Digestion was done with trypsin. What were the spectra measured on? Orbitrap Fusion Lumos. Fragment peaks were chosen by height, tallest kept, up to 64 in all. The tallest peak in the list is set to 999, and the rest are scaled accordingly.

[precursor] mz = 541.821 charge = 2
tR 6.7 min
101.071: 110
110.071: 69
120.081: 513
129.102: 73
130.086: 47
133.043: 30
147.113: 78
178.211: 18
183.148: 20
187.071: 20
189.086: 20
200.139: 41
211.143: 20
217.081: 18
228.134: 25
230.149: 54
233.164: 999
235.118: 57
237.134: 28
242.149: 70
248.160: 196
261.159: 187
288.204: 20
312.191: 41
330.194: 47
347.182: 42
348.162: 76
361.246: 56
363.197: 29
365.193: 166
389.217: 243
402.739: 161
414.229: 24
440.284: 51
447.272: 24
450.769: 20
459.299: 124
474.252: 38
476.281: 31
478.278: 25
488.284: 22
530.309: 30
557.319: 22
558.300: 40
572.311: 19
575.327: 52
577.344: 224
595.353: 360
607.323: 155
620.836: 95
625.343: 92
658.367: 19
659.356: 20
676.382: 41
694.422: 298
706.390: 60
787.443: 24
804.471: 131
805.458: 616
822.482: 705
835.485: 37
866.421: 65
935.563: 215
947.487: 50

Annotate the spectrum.
101.07 immonium Q; 110.07 immonium H; 120.08 immonium F; 129.10 y1-H2O; 130.09 y1-NH3; 147.11 y1; 183.15 int PI-CO; 200.14 int QV-CO; 211.14 int PI; 228.13 int QV; 230.15 y2-H2O; 233.16 a2; 235.12 int HP; 237.13 int VH; 242.15 int IQ; 248.16 y2; 261.16 b2; 312.19 int PIT; 361.25 y3; 365.19 int QVH; 389.22 b3; 402.74 y7-H2O(2+); 440.28 y4-H2O; 447.27 int VHPI; 478.28 int IQVH; 488.28 b4; 577.34 y5-H2O; 595.35 y5; 625.34 b5; 694.42 y6; 804.47 y7-H2O; 805.46 y7-NH3; 822.48 y7; 835.49 b7; 935.56 y8

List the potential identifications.
FIQVHPITK, 99%

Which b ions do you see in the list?
b2, b3, b4, b5 and b7.

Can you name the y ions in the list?
y1, y2, y3, y5, y6, y7 and y8.

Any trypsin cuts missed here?
None present.

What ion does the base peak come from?
m/z 233.164 is due to a2, that is, the first 2 residues (FI), charge 1+, minus CO.